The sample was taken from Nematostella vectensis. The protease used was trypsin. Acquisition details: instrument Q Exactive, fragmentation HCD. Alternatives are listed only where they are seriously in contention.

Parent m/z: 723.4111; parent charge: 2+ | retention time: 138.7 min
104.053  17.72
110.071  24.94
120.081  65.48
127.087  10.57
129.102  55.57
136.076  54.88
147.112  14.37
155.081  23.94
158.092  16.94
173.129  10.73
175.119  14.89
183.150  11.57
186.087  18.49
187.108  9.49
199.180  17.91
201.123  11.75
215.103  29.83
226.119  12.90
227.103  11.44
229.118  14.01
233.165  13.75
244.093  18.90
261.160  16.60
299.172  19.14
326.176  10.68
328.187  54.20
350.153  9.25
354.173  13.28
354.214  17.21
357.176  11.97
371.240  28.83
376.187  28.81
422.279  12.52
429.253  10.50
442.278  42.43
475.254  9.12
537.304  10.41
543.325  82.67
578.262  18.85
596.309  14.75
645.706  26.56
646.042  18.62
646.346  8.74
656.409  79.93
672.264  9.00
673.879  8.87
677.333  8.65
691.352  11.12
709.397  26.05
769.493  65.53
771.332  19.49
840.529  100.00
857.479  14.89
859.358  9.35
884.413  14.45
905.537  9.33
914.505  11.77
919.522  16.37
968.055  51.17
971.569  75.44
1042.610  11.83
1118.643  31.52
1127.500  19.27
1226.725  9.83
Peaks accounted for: {"Imm-M": 104.05, "Imm-F": 120.08, "y(1)-NH3": 158.09, "y(1)": 175.12, "a(2)": 187.11, "int(DL-CO)": 201.12, "b(2)": 215.10, "int(DL)": 229.12, "int(LF-CO)": 233.17, "int(LF)": 261.16, "b(3)": 328.19, "int(FMA)": 350.15, "y(3)-NH3": 354.21, "y(3)": 371.24, "int(DLF)": 376.19, "int(MALI)": 429.25, "y(4)": 442.28, "b(4)": 475.25, "y(5)": 543.33, "y(6)": 656.41, "y(12)(2+)": 673.88, "b(6)": 677.33, "y(7)": 769.49, "y(8)": 840.53, "y(9)": 971.57, "y(10)": 1118.64}
Potential peptides:
1. VDLFMALITAPVR: 99%
PTMs: none
Error: -2.5 ppm
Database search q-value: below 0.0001
Species: Nematostella vectensis